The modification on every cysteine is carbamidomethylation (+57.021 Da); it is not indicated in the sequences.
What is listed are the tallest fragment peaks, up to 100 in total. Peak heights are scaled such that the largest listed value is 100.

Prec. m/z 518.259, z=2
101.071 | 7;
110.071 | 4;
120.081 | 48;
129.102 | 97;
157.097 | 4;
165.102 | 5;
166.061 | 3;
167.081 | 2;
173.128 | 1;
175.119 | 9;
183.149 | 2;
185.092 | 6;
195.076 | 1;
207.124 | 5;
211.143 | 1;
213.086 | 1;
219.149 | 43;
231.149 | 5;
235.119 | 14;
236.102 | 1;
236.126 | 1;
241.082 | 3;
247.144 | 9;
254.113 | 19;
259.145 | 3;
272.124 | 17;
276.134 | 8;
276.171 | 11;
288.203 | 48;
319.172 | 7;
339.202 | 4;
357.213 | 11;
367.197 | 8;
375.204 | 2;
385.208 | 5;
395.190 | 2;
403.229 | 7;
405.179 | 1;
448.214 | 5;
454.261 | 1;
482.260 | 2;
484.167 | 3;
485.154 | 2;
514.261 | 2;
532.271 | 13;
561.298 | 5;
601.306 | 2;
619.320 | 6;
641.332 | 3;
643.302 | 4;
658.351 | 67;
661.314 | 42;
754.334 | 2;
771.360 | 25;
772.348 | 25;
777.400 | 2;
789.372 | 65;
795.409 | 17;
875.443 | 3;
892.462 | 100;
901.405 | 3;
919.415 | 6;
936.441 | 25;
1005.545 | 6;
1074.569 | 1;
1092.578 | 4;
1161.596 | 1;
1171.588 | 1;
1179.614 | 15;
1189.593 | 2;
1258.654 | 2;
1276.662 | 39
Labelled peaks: 175.119 -> y(1) +R | 288.203 -> y(2) +L | 403.229 -> y(3) +D | 532.271 -> y(4) +E | 661.314 -> y(5) +E | 789.372 -> y(6) +Q | 395.190 -> y(6)^2+ | 936.441 -> y(7) +F | 247.144 -> b(2) +VF | 375.204 -> b(3) +Q | 514.261 -> y(4)-18 | 643.302 -> y(5)-18 | 771.360 -> y(6)-18 | 772.348 -> y(6)-17 | 919.415 -> y(7)-17 | 219.149 -> a(2) | 276.134 -> internal-FQ | 405.179 -> internal-FQE | 101.071 -> immonium Q | 120.081 -> immonium F
Proposed peptide: VFQEEDLR - confident
Modifications: none | Calculated mass: 1034.5033 Da | Share of listed intensity explained: 42% | Neutral mass: 1034.503 Da | Order not fixed by the main ion series: none

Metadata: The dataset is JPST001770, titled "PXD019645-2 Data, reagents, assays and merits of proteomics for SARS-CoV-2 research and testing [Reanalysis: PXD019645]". The proteins underwent trypsin digestion. Acquired on Orbitrap Fusion Lumos.